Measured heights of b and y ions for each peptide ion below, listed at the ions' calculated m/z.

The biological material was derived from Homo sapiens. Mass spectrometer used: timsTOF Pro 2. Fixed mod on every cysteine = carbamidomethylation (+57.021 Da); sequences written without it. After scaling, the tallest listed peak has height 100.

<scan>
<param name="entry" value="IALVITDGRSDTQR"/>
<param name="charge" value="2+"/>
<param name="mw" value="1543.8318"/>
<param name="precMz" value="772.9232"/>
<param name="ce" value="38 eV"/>
<mass_to_charge>298.213 397.281 404.225 510.365 606.284 726.440 819.407 934.434 939.562 1035.481 1141.621 1148.565 1242.669 1360.718</mass_to_charge>
<int>46.7 73.8 49.5 56.1 66.4 55.1 100.0 43.0 41.1 49.5 48.6 20.6 32.7 43.9</int>
<assignment>"b3" "b4" "y3" "b5" "y5" "b7" "y7" "y8" "b9" "y9" "b11" "y10" "b12" "y12"</assignment>
</scan>

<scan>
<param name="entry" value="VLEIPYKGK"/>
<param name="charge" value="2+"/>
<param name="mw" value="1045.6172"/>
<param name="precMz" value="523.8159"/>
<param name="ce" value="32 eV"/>
<mass_to_charge>332.229 342.202 455.286 495.293 592.345 705.429 834.472 947.556</mass_to_charge>
<int>35.3 21.5 13.8 34.4 100.0 33.2 23.5 10.6</int>
<assignment>"y3" "b3" "b4" "y4" "y5" "y6" "y7" "y8"</assignment>
</scan>

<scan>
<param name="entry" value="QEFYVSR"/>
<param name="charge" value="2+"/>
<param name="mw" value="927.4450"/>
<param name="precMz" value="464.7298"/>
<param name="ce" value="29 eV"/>
<mass_to_charge>258.108 262.151 361.219 405.177 524.283 671.351 800.394</mass_to_charge>
<int>16.3 12.9 31.8 14.6 77.0 100.0 18.9</int>
<assignment>"b2" "y2" "y3" "b3" "y4" "y5" "y6"</assignment>
</scan>

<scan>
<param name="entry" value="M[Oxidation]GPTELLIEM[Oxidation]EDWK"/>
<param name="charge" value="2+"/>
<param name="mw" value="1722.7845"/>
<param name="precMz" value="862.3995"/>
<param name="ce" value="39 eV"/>
<mass_to_charge>403.165 448.219 532.207 577.262 645.291 724.297 758.375 853.340 871.459 966.424 1000.502 1079.508 1147.537 1192.592 1321.634 1391.607 1422.682 1519.735</mass_to_charge>
<int>77.8 73.6 77.8 70.8 72.2 70.8 62.5 72.2 70.8 100.0 30.6 94.4 63.9 36.1 40.3 29.2 61.1 33.3</int>
<assignment>"b4" "y3" "b5" "y4" "b6" "y5" "b7" "y6" "b8" "y7" "b9" "y8" "b10" "y9" "y10" "b12" "y11" "y12"</assignment>
</scan>

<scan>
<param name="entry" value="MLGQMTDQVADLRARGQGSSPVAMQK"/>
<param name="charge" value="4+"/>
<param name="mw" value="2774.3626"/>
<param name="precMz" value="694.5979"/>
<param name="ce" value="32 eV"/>
<mass_to_charge>302.153 430.212 477.249 658.841 673.370 793.433 886.465 904.456 1000.029 1004.454 1057.542 1108.066 1173.586 1185.586</mass_to_charge>
<int>100.0 46.3 95.1 34.2 36.6 30.5 35.4 90.2 74.4 26.8 92.7 59.8 51.2 12.2</int>
<assignment>"b3" "b4" "y4" "y13²⁺" "y6" "y15²⁺" "y17²⁺" "y9" "y19²⁺" "b9" "y20²⁺" "y21²⁺" "y22²⁺" "b23²⁺"</assignment>
</scan>

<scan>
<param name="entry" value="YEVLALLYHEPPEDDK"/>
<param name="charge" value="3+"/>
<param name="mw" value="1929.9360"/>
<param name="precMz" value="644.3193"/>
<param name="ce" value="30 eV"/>
<mass_to_charge>505.266 621.786 678.328 689.387 700.315 713.846 770.388 819.922 829.357 884.444 966.416 1129.480 1242.564 1328.688</mass_to_charge>
<int>78.0 66.1 100.0 81.3 39.8 52.5 81.3 40.7 20.3 66.1 32.2 60.2 21.2 21.2</int>
<assignment>"b4" "y10²⁺" "y11²⁺" "b6" "y6" "y12²⁺" "y13²⁺" "y14²⁺" "y7" "y15²⁺" "y8" "y9" "y10" "b11"</assignment>
</scan>

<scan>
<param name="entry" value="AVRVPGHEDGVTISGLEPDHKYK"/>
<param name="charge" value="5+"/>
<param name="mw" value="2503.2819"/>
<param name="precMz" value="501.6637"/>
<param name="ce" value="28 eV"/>
<mass_to_charge>327.214 394.208 423.733 426.282 481.246 509.757 523.335 543.783 559.291 575.330 580.357 587.299 609.815 690.357 709.873 717.415 787.410 846.458 916.452 961.485 1018.506 1086.558 1089.545 1173.590</mass_to_charge>
<int>51.9 43.6 100.0 21.8 61.7 30.8 8.3 98.5 22.6 18.0 37.6 82.7 59.4 52.6 57.1 49.6 57.9 34.6 18.8 21.1 47.4 39.8 35.3 18.8</int>
<assignment>"b3" "y6²⁺" "b8²⁺" "b4" "b9²⁺" "b10²⁺" "b5" "y9²⁺" "b11²⁺" "y4" "b6" "y10²⁺" "b12²⁺" "y5" "b14²⁺" "b7" "y6" "b8" "y7" "b9" "b10" "y9" "y20²⁺" "y10"</assignment>
</scan>

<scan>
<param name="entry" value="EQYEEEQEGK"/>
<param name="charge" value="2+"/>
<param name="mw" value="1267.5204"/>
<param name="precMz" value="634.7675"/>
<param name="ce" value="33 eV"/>
<mass_to_charge>258.108 333.177 421.172 590.278 679.257 719.321 808.300 848.363 1011.427 1122.422</mass_to_charge>
<int>39.7 31.7 29.6 26.1 27.6 47.2 12.1 100.0 71.9 20.6</int>
<assignment>"b2" "y3" "b3" "y5" "b5" "y6" "b6" "y7" "y8" "b9"</assignment>
</scan>

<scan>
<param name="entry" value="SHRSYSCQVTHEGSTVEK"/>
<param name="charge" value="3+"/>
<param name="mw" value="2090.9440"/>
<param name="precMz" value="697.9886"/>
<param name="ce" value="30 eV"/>
<mass_to_charge>276.155 282.155 439.682 494.241 503.712 543.775 553.246 603.770 620.325 631.295 672.299 749.368 856.383 878.357 886.427 908.905 973.427 987.474 1006.416 1086.543 1105.484 1206.532</mass_to_charge>
<int>67.3 9.3 58.0 100.0 36.5 40.2 51.4 74.8 37.4 55.1 67.3 58.0 38.3 37.4 26.2 49.5 24.3 46.7 26.2 54.2 48.6 25.2</int>
<assignment>"y2" "y5²⁺" "b7²⁺" "y9²⁺" "b8²⁺" "y10²⁺" "b9²⁺" "b10²⁺" "y6" "b5" "b11²⁺" "y7" "y15²⁺" "b7" "y8" "b16²⁺" "b17²⁺" "y9" "b8" "y10" "b9" "b10"</assignment>
</scan>

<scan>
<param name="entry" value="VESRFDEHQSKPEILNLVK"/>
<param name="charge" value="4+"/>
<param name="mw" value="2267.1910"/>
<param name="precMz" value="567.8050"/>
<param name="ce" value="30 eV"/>
<mass_to_charge>473.308 564.757 586.392 608.273 672.321 703.412 734.347 785.368 863.389 898.452 925.572 955.474 1000.448 1343.634</mass_to_charge>
<int>42.0 51.3 74.8 21.9 44.5 100.0 68.1 32.8 42.8 37.0 21.9 39.5 26.9 40.3</int>
<assignment>"y4" "b9²⁺" "y5" "b10²⁺" "b11²⁺" "y12²⁺" "b6" "b13²⁺" "b7" "b15²⁺" "y8" "b16²⁺" "b8" "b11"</assignment>
</scan>

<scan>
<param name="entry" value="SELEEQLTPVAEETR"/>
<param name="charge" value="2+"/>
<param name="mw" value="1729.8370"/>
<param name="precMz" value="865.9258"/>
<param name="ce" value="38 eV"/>
<mass_to_charge>217.082 276.167 330.166 405.209 459.209 534.252 588.251 605.289 704.357 716.310 801.410 829.394 902.458 930.441 1015.542 1027.494 1126.563 1143.600 1197.600 1272.643 1401.686</mass_to_charge>
<int>36.5 35.2 31.3 38.2 15.5 20.2 48.5 24.9 18.9 40.8 100.0 43.8 97.4 33.5 42.1 23.2 21.5 17.2 5.6 27.9 11.2</int>
<assignment>"b2" "y2" "b3" "y3" "b4" "y4" "b5" "y5" "y6" "b6" "y7" "b7" "y8" "b8" "y9" "b9" "b10" "y10" "b11" "y11" "y12"</assignment>
</scan>

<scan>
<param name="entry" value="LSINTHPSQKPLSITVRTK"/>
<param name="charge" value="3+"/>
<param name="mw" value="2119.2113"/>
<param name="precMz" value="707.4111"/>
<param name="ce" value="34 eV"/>
<mass_to_charge>404.262 503.330 507.819 529.298 553.801 602.328 604.378 658.870 666.357 702.386 717.462 727.938 758.928 763.410 796.468 804.494 846.991 850.442 858.986 904.013 917.578 960.555 978.500 1004.071 1014.631 1106.595 1203.648 1316.732 1357.816 1454.869 1591.928</mass_to_charge>
<int>23.2 51.2 49.4 20.7 36.6 46.9 32.9 22.6 48.8 32.9 40.8 61.0 29.3 15.2 56.1 51.8 36.0 41.5 16.5 100.0 38.4 36.0 19.5 38.4 86.6 17.7 6.7 29.9 7.3 16.5 6.7</int>
<assignment>"y3" "y4" "y9²⁺" "b5" "b10²⁺" "b11²⁺" "y5" "b12²⁺" "b6" "b13²⁺" "y6" "y13²⁺" "b14²⁺" "b7" "y14²⁺" "y7" "y15²⁺" "b8" "b16²⁺" "y16²⁺" "y8" "y17²⁺" "b9" "y18²⁺" "y9" "b10" "b11" "b12" "y12" "y13" "y14"</assignment>
</scan>

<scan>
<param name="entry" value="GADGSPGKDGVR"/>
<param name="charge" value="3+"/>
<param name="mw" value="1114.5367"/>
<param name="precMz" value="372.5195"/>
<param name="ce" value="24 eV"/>
<mass_to_charge>301.114 316.180 331.209 364.706 393.175 408.222 436.733 446.236 471.220 494.246 574.331 631.352 670.315 728.405 815.437</mass_to_charge>
<int>46.0 39.0 41.2 92.5 13.9 48.7 41.2 100.0 30.0 43.8 30.5 66.3 24.1 79.7 21.9</int>
<assignment>"b4" "y6²⁺" "y3" "y7²⁺" "b9²⁺" "y8²⁺" "y9²⁺" "y4" "b11²⁺" "y10²⁺" "y5" "y6" "b8" "y7" "y8"</assignment>
</scan>

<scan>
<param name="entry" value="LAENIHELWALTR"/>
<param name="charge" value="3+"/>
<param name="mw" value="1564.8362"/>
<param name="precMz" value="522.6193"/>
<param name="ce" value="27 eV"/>
<mass_to_charge>389.251 428.214 460.288 513.280 569.822 626.844 646.367 691.365 726.883 759.451 888.494 1025.553 1138.637</mass_to_charge>
<int>24.1 48.2 57.1 66.1 97.3 44.7 53.6 60.7 100.0 27.7 30.3 54.4 42.8</int>
<assignment>"y3" "b4" "y4" "y8²⁺" "y9²⁺" "y10²⁺" "y5" "y11²⁺" "y12²⁺" "y6" "y7" "y8" "y9"</assignment>
</scan>